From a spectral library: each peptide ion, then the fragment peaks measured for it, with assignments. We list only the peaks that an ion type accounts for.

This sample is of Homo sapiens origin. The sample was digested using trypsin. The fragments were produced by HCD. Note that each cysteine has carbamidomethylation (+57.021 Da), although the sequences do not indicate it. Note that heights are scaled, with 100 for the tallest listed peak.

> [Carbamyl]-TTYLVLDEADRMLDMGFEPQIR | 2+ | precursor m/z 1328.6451
112.086 3 immonium R-NH3, 120.080 3 immonium F, 136.075 25 immonium Y, 158.092 8 y1-NH3
175.118 44 y1, 198.123 4 internal PQ-CO, 226.117 20 internal PQ, 228.097 27 b2-H2O
246.107 4 b2, 265.116 5 internal TY, 271.175 7 y2-NH3, 277.153 4 internal YL
288.201 8 y2, 339.201 11 internal PQI, 381.175 8 a3, 391.159 28 b3-H2O
409.169 42 b3, 496.285 33 y4-NH3, 513.311 100 y4, 516.257 10 internal DRML
522.253 25 b4, 621.321 6 b5, 642.352 5 y5, 738.359 7 y12-NH3^2+
746.869 64 y12^2+, 789.420 3 y6, 804.382 3 y13^2+, 839.903 14 y14^2+
846.442 12 y7, 895.418 6 y15-H2O^2+, 904.423 43 y15^2+, 953.423 3 y16-NH3^2+
961.942 3 y16^2+, 977.481 95 y8, 1092.510 12 y9, 1205.594 7 y10
1320.118 17 precursor-NH3^2+, 1336.632 9 y11, 1475.712 3 y12-NH3, 1662.754 7 b14-NH3
1679.785 8 b14
Chance of being right: 0.99

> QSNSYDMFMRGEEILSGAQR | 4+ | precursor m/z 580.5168
101.071 8 a1, 102.055 5 immonium E, 104.053 5 immonium M, 120.081 21 immonium F
136.075 16 immonium Y, 145.060 4 internal SG, 173.128 5 internal LS-CO, 175.118 7 y1
201.123 5 internal LS, 216.097 6 b2, 259.637 7 y5^2+, 286.149 4 y2-NH3
303.176 5 y2, 374.213 8 y3, 399.161 3 b4-H2O, 400.145 7 b4-NH3
431.235 38 y4, 500.252 3 y5-H2O, 518.266 100 y5, 613.337 4 y6-H2O
631.350 22 y6, 677.245 4 b6-H2O, 695.255 4 b6, 715.281 5 b12-NH3^2+
747.376 4 y13^2+, 747.881 4 y13^2+ M+1, 779.305 26 b13-H2O^2+, 788.307 12 b13^2+
812.897 4 y14^2+, 835.840 7 b14-H2O^2+
Chance of being right: 0.99

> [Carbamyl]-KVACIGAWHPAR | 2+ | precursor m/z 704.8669
110.071 32 immonium H, 133.043 11 immonium C(cam), 172.108 6 b1, 175.118 21 y1
232.074 6 internal AC, 253.165 15 b2-H2O, 271.175 18 b2, 325.188 6 b3-NH3
331.142 16 internal VAC, 342.212 14 b3, 343.208 68 y3, 480.267 34 y4
619.316 11 y11^2+, 666.341 23 y5, 696.350 55 precursor-NH3^2+, 737.379 14 y6
794.404 100 y7, 907.490 35 y8, 1067.519 62 y9, 1138.555 70 y10
1237.625 21 y11
Chance of being right: 0.99